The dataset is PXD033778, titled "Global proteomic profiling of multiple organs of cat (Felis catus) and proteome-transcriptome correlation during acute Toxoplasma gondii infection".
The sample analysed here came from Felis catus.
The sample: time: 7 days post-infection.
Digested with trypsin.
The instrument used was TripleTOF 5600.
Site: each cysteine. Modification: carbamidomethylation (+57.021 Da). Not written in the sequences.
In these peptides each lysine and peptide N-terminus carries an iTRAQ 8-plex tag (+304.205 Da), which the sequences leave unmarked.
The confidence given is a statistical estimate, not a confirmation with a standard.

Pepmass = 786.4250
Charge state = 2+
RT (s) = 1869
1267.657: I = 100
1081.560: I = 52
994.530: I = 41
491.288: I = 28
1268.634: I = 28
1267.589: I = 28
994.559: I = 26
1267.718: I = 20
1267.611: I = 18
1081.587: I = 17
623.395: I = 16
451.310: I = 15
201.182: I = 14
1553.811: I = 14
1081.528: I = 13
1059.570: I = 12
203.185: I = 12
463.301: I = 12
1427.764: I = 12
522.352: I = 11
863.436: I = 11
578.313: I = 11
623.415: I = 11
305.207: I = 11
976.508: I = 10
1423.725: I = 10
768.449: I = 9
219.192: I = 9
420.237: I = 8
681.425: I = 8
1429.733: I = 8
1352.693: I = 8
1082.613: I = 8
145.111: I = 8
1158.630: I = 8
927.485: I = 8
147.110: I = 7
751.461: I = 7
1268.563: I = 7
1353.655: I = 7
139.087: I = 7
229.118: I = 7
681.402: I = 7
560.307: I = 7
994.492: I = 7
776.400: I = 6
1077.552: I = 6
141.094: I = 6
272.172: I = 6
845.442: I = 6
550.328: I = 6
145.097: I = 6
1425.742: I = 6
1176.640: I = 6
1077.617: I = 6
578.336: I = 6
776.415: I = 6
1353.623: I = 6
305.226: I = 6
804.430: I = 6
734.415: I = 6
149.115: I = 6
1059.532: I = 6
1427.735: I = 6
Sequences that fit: {"WSPESPLQAPR": "confident"}
Monoisotopic mass: 1570.8410 Da | Cleavages seen: 5 of 10 | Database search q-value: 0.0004 | Observed mass: 1570.835 Da | Order not shown by the fragments: P3-E4, P6-A9, P10-R11
What each peak is: y10 1081.560, y9 994.530, b1 491.288, a1 463.301, b2 578.313, y9-H2O 976.508, y7 768.449, y6 681.402, b2-H2O 560.307, y2 272.172, a2 550.328, b4 804.430